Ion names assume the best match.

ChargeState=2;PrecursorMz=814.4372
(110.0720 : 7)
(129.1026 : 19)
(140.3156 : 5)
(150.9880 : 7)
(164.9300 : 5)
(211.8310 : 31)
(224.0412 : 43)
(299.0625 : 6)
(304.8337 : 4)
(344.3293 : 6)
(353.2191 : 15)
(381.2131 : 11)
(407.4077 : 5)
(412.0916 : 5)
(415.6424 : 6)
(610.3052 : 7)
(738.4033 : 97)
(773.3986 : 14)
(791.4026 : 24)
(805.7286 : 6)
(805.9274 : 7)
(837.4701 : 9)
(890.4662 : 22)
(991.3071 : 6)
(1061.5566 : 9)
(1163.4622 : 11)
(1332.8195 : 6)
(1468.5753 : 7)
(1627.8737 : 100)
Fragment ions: y6 at 738.4033, y7 at 837.4701, y9 at 1061.5566, b4 at 381.2131, b8 at 791.4026, b9 at 890.4662, y1-H2O at 129.1026, b8-H2O at 773.3986, a4 at 353.2191, precursor-NH3++ at 805.9274, precursor at 1627.8737, imm(H) at 110.0720
Ranking:
- (-17.03)-QIGVSVSHVPHSNRK (prob. 0.90)
Precursor error: +0.5 ppm
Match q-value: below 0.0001
From protein: Uncharacterized protein YqaP (yqaP, P45913)
Protein positions: 16-30
Protein's organism: Bacillus subtilis

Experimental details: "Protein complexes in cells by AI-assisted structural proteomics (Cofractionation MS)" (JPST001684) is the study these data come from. The sample was prepared from Bacillus subtilis subsp. subtilis str. 168. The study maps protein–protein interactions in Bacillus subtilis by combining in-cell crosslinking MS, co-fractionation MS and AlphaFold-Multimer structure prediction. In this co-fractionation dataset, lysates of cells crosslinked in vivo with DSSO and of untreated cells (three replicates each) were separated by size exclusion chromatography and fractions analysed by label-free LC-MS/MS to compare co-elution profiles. The sample: strain: 168. Peptides were produced with trypsin as the protease. The spectra were recorded on Q Exactive.